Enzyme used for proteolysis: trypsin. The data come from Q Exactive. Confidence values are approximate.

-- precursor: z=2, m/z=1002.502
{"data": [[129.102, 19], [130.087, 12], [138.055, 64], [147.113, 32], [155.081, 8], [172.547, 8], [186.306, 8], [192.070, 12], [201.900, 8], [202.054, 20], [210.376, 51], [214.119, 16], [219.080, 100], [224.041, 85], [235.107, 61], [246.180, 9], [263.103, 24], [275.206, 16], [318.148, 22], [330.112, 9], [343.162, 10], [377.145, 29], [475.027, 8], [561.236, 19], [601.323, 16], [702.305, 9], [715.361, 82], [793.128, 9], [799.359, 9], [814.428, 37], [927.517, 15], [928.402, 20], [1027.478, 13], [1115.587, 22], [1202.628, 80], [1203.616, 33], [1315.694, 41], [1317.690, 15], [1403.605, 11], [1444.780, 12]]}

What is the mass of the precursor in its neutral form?
By the relation M = (m/z − 1.00728) × 2, M is 2002.989 Da.

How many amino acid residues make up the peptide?
A total of 19 residues.

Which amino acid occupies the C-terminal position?
Lysine, symbol K.

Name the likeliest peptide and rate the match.
AM[Oxidation]VNEQLSSTIVGGPEEVK
Match confidence: 99%

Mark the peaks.
147.113 (y1) | 246.180 (y2) | 601.323 (y5) | 715.361 (y7) | 814.428 (y8) | 927.517 (y9) | 1115.587 (y11) | 1202.628 (y12) | 1315.694 (y13) | 219.080 (b2) | 318.148 (b3) | 561.236 (b5) | 129.102 (y1-H2O) | 130.087 (y1-NH3) | 155.081 (b2-CH4SO) | 214.119 (int VN) | 343.162 (int VNE)